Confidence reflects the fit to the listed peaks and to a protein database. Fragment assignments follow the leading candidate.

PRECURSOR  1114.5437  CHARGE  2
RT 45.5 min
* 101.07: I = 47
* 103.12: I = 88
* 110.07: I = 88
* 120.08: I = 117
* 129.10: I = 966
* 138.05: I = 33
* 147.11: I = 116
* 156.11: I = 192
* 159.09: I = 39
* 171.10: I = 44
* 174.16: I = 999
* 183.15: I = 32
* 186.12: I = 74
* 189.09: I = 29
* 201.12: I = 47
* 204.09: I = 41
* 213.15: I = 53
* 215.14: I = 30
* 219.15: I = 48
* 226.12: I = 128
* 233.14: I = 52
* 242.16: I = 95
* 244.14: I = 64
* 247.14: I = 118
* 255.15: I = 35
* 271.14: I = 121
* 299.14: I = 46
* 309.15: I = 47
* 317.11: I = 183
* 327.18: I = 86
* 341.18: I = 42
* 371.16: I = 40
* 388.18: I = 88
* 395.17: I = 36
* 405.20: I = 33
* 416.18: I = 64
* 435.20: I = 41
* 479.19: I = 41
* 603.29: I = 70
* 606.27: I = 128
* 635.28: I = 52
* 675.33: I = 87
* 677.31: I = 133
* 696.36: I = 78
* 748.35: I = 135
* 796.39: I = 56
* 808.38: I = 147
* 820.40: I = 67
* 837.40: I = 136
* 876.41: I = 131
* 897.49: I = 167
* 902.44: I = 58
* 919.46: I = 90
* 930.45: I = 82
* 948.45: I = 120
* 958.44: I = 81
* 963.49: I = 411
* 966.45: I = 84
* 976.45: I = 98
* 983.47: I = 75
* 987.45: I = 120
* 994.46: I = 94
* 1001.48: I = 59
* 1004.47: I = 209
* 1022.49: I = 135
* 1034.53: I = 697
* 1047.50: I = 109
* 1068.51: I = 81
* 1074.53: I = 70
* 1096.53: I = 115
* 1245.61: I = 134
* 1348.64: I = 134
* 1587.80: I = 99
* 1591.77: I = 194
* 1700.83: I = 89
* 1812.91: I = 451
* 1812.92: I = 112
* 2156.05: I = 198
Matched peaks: [(405.20, "y3 +EEK"), (606.27, "y5 +SN"), (677.31, "y6 +A"), (748.35, "y7 +A"), (876.41, "y8 +Q"), (1004.47, "y9 +Q"), (1245.61, "y11 +QL"), (1587.80, "y14 +TLQ"), (1812.91, "y16 +PQ"), (317.11, "b3 +SDN"), (416.18, "b4 +V"), (983.47, "b9"), (129.10, "y1-H2O"), (987.45, "y9-NH3"), (837.40, "b8-H2O"), (966.45, "b9-NH3"), (388.18, "a4"), (101.07, "imm(Q)")]
Putative peptide: SDNVPQTLQQLQQAASNEEK
Est. probability: 99%
Modifications: none | Elemental formula: C91H150N28O37 | Calculated mass: 2227.0717 Da | Mass error: +0.5 ppm | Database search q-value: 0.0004 | Measured neutral mass: 2227.073 Da | Order not shown by the fragments: S1-N3, P5-Q6, T7-Q9, Q10-L11, S16-N17, E18-K20

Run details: Proteins were proteolysed with trypsin.